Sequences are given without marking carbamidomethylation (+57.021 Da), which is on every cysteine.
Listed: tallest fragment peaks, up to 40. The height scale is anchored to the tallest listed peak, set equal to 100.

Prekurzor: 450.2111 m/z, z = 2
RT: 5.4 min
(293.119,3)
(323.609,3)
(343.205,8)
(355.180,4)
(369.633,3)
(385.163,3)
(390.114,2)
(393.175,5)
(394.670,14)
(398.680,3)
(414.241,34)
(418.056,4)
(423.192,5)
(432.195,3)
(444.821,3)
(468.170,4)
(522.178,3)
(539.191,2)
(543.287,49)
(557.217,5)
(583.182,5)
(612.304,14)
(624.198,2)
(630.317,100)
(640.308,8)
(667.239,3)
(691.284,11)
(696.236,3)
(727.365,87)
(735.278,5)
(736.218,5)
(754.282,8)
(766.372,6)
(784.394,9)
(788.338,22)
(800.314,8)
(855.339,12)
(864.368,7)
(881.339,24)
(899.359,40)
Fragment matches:
343.205  y3
355.180  y7-H2O^2+
414.241  y4
468.170  b5-H2O
543.287  y5
557.217  b6
612.304  y6-H2O
630.317  y6
727.365  y7
766.372  y8-H2O
784.394  y8
Putative peptide: N[Deamidated]GPSEAPAR, probability 0.99
Mods: deamidation on N1; Elemental formula: C36H58N12O15; Theoretical neutral mass: 898.4145 Da; Mass error: -7.6 ppm; Bonds covered: 6 of 8; Order taken from the database: P7-R9

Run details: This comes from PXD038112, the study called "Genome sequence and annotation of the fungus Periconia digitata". The origin of the sample is Periconia digitata. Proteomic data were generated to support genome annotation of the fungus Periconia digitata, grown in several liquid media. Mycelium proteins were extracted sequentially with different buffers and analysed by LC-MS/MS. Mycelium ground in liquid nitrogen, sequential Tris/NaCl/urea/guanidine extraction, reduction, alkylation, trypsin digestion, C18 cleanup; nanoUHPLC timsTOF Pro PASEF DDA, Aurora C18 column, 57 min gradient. Conditions of this sample: strain: Y3 (CNCM I-4278); material: mycelium. Protease for the digest: trypsin. Instrument for these spectra: timsTOF Pro.